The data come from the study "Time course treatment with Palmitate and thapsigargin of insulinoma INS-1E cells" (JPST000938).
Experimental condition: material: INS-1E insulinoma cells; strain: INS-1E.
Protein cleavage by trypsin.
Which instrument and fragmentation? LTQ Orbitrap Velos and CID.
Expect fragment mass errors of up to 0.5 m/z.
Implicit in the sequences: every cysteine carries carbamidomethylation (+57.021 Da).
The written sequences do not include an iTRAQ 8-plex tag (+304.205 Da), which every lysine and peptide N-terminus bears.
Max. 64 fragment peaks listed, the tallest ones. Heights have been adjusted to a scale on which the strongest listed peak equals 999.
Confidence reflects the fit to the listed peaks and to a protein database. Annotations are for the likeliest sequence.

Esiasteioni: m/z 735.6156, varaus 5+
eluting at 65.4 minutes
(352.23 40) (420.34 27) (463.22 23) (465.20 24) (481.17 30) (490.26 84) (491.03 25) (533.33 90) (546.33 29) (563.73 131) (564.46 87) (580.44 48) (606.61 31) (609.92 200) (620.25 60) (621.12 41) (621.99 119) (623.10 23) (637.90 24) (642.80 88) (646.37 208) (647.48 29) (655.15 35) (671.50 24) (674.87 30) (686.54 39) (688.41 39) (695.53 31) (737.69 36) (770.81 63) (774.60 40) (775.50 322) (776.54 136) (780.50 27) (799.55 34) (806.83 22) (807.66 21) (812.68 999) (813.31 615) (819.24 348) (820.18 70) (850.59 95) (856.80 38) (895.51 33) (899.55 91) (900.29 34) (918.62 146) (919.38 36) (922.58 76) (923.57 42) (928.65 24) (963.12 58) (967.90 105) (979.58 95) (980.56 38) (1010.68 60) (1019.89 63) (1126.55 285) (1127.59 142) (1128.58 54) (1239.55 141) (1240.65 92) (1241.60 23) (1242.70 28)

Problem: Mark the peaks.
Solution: y19+++ 812.68; y12++ 819.24; b4 775.50; b7 1126.55; b3 646.37; b7 M+1 1127.59; b8 1239.55; b4 M+1 776.54; y8++ 621.99; b6 979.58; b8 M+1 1240.65; y21+++ 899.55; b2 533.33; b6++ 490.26; b5 922.58; b14++ 963.12; y2 580.44; b5 M+1 923.57; b6 M+1 980.56; y5 895.51; y3 695.53; b3 M+1 647.48; y8 1242.70; b1 420.34

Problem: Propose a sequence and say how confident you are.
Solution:
  DLIEFGM[+15.9949]IPEFVGRLPVVVPLHSLDEK [99%]

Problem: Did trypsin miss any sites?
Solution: The number of missed sites is 1: after R14.

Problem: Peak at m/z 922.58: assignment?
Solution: That peak, m/z 922.58, is b5: the first 5 residues (DLIEF), charge 1+.